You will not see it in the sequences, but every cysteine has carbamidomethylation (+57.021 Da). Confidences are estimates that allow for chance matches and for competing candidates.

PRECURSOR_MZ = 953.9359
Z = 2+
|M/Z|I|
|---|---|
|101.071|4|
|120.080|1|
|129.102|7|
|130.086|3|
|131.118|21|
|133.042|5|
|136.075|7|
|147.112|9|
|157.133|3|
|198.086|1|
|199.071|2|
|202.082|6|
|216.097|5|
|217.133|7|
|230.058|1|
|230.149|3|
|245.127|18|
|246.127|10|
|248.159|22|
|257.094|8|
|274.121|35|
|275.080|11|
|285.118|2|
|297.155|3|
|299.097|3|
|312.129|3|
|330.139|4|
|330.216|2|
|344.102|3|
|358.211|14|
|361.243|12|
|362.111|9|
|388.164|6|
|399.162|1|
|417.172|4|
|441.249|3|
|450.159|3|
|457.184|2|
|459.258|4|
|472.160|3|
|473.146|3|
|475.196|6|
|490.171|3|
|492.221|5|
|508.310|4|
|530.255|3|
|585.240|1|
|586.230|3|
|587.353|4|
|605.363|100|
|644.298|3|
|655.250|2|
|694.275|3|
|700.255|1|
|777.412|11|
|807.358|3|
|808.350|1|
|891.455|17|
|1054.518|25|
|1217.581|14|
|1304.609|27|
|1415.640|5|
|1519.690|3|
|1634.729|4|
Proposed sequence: LCNSQSYYNGDPFITK
P(correct): 99%
Formula: C84H123N21O28S | Error: +0.3 ppm | From protein: Granzyme K (GZMK, P49863) | Neutral mass: 1905.857 Da | Order taken from the database: L1-C2, G10-D11
Explained peaks:
101.071: Q immonium
120.080: F immonium
129.102: y1-18
130.086: y1-17
133.042: C(cam) immonium
136.075: Y immonium
147.112: y1
198.086: internal-SQ-18
202.082: internal-NS
216.097: internal-SQ
217.133: internal-PF-28
230.149: y2-18
245.127: internal-PF
246.127: a2
248.159: y2
274.121: b2
275.080: internal-CN
312.129: internal-NSQ-18
330.139: internal-NSQ
344.102: internal-CNS-18
358.211: internal-PFI
361.243: y3
362.111: internal-CNS
388.164: b3
417.172: internal-NSQS
450.159: internal-YNGD
457.184: b4-18
459.258: internal-PFIT
475.196: b4
490.171: internal-CNSQ
508.310: y4
585.240: b5-18
586.230: b5-17
587.353: y5-18
605.363: y5
644.298: y11-17^2+
777.412: y7
891.455: y8
1054.518: y9
1217.581: y10
1304.609: y11
1415.640: y12-17
1519.690: y13

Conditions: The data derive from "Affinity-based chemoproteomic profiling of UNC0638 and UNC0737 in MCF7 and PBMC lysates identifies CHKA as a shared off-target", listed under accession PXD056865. The biological source of the sample is Homo sapiens. Sample details: strain: peripheral blood mononuclear cells; material: whole cell lysate; extract: affinity pull-down on immobilised UNC0965 (biotinylated UNC0638). Proteins were cut into peptides with trypsin. Data were collected on Q Exactive. Fragment peaks have been charge-reduced to 1+ wherever their charge could be determined.